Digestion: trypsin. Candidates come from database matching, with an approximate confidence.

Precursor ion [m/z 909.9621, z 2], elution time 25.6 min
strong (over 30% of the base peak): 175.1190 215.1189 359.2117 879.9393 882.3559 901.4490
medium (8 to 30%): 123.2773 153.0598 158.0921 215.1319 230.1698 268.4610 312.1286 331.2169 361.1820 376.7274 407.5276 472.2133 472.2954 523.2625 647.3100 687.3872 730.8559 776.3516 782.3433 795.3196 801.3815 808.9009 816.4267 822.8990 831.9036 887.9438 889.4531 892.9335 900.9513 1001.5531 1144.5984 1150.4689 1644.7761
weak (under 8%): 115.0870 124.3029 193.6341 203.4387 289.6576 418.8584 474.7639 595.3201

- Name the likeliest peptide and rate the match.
  1. [TMT6plex]-EISQEAREGTQGER - almost certain

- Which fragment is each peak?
  158.09 [y1-NH3+]; 175.12 [y1+]; 230.17 [tag ion]; 331.22 [a1+]; 359.21 [b1+]; 361.18 [y3+]; 472.21 [y4-NH3+]; 472.30 [b2+]; 647.31 [y6+]; 687.39 [b4+]; 730.86 [y13++]; 776.35 [y7+]; 816.43 [b5+]; 822.90 [b13++]; 900.95 [p-H2O++]; 901.45 [p-NH3++]

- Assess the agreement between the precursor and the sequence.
  The calculated m/z comes out at 909.9608, for an error of +1.4 ppm.

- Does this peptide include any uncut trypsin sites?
  Yes: after R7 (1 in all).